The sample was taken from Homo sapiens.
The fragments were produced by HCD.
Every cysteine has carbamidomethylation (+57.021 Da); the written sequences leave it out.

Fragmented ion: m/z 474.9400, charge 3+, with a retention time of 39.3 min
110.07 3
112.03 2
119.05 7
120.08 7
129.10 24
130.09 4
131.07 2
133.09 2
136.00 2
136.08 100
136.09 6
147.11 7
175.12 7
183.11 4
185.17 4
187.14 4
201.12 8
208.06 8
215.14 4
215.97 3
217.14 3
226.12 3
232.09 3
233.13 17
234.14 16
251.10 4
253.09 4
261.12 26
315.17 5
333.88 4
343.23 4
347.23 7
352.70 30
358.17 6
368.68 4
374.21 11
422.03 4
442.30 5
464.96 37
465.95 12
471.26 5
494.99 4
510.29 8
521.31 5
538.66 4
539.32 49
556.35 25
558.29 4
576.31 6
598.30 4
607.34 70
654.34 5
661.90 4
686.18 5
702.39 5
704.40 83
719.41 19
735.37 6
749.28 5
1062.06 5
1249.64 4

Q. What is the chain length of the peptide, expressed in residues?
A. 12 amino acid residues.

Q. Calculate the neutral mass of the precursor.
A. The expression (m/z − 1.00728) × 3 evaluates to 1421.798 Da.

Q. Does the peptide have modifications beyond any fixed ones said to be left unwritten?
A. No, nothing to report.

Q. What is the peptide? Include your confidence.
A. KITVNYPPYISK
How sure: 99%
Next best: n/a

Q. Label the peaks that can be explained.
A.
Imm-Y 136.08
y6+ 704.40
y5+ 607.34
b5-NH3+ 539.32
y6++ 352.70
YP internal 261.12
b5+ 556.35
y1-H2O+ 129.10
b6+ 719.41
YP-CO internal 233.13
y2+ 234.14
PYI internal 374.21
y4+ 510.29
TV internal 201.12
y1+ 147.11
y3+ 347.23
YPP internal 358.17
b6-NH3+ 702.39
PPYI internal 471.26
TVN internal 315.17
b4+ 442.30
PPYIS internal 558.29
y1-NH3+ 130.09
b3+ 343.23
IT internal 215.14
IT-CO internal 187.14
TV-H2O internal 183.11